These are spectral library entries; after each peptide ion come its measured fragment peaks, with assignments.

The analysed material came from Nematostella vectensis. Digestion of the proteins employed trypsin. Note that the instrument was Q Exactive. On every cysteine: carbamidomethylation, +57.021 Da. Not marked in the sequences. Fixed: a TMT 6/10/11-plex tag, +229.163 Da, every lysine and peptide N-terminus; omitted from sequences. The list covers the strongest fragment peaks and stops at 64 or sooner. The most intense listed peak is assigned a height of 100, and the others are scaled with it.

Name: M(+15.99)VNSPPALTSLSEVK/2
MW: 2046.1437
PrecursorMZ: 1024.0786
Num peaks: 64
110.071 13
120.080 5
133.043 3
136.075 5
138.054 6
140.047 21
146.059 7
157.096 3
164.047 4
168.065 6
174.054 4
175.118 8
176.159 10
182.057 3
186.076 3
188.159 6
204.086 3
230.169 56 whole tag
248.180 8
266.078 6
285.211 6
307.104 6
313.206 7
325.115 4
325.222 5
345.196 5
358.264 8 y1-H2O
369.209 4
376.274 25 y1
377.205 7 b1
412.273 4 b2-CH4SO
458.279 4
475.341 9 y2
526.317 12 b3-CH4SO
554.277 5
585.353 9
586.335 6
590.314 3 b3
604.385 3 y3
613.349 17 b4-CH4SO
677.345 5 b4
691.417 7 y4
701.365 6
721.360 8
758.383 4
844.423 3
850.402 6
872.426 13
891.531 5 y6
893.469 3
957.055 4
971.476 4
987.453 4
988.533 4
991.570 3 b8-CH4SO
992.077 12 precursor-CH4SO++
1105.652 3 y8
1273.743 3 y10
1370.805 15 y11
1457.826 3 y12
1671.937 3
1826.025 6
1966.140 9
1984.148 100
Probability: 0.99